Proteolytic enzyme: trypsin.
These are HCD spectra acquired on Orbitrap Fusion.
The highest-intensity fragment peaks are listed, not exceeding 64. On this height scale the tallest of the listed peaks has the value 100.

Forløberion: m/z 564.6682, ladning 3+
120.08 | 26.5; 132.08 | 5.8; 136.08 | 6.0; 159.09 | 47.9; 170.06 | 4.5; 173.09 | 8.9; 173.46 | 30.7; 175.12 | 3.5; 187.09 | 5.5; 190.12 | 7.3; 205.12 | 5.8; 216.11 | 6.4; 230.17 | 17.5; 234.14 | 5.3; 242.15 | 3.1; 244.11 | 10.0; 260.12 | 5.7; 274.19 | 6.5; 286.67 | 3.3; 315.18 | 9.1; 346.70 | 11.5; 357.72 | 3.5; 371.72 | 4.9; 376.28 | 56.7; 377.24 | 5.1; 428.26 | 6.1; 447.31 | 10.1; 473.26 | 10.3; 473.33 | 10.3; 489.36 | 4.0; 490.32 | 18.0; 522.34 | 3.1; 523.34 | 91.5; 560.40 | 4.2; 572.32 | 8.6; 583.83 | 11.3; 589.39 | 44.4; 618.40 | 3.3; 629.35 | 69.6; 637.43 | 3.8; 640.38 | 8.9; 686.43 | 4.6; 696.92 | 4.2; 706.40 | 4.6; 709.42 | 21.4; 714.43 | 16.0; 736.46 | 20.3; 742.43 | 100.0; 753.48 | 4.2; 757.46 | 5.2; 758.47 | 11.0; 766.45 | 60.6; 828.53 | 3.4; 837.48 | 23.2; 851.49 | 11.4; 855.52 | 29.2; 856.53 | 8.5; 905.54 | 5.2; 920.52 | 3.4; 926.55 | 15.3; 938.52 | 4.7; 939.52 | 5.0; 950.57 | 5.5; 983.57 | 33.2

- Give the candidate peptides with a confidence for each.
  #1 [+229.1629]-DQVGILAGWFK[+229.1629] (very strong)

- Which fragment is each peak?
  376.28 [y1+], 523.34 [y2+], 709.42 [y3+], 766.45 [y4+], 837.48 [y5+], 950.57 [y6+], 473.26 [b2+], 572.32 [b3+], 629.35 [b4+], 742.43 [b5+], 855.52 [b6+], 926.55 [b7+], 983.57 [b8+], 346.70 [y3-NH3++], 714.43 [a5+], 216.11 [internal-GW-CO], 242.15 [internal-LAG], 244.11 [internal-GW], 120.08 [F immonium], 159.09 [W immonium], 230.17 [tag ion]

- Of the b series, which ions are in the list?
  b2, b3, b4, b5, b6, b7 and b8.